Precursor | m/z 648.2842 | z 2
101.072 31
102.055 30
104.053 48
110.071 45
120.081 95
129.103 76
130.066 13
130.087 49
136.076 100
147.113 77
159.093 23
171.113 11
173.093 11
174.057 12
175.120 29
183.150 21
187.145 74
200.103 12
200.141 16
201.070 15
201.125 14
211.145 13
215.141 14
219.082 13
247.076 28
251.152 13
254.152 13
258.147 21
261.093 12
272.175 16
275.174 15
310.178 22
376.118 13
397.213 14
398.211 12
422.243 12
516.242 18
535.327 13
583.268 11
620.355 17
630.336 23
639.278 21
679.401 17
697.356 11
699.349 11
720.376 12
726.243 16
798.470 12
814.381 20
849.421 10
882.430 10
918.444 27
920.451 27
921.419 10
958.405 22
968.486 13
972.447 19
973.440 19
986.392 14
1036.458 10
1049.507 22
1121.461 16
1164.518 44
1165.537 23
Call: MDEAEQLFYK with a sodium ion in place of a proton (+21.982 Da) (unlocalised)
Probability correct: 0.90
What each peak is: 101.072 (immonium Q) | 102.055 (immonium E) | 104.053 (immonium M) | 120.081 (immonium F) | 129.103 (y(1)-H2O) | 130.087 (y(1)-NH3) | 136.076 (immonium Y) | 147.113 (y(1)) | 219.082 (a(2)) | 247.076 (b(2)) | 310.178 (y(2)) | 376.118 (b(3)) | 516.242 (y(8)-H2O++) | 639.278 (prec-H2O++) | 726.243 (b(6)) | 849.421 (y(6)) | 920.451 (y(7)) | 958.405 (a(8)) | 986.392 (b(8)) | 1049.507 (y(8)) | 1164.518 (y(9))

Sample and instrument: This sample is of Saccharomyces cerevisiae origin. Conditions of this sample: material: mitochondria; genotype: wild type; method: Orbitrap Exploris 480, DDA positive mode. Protein digestion was performed with trypsin. Fragmentation type: HCD.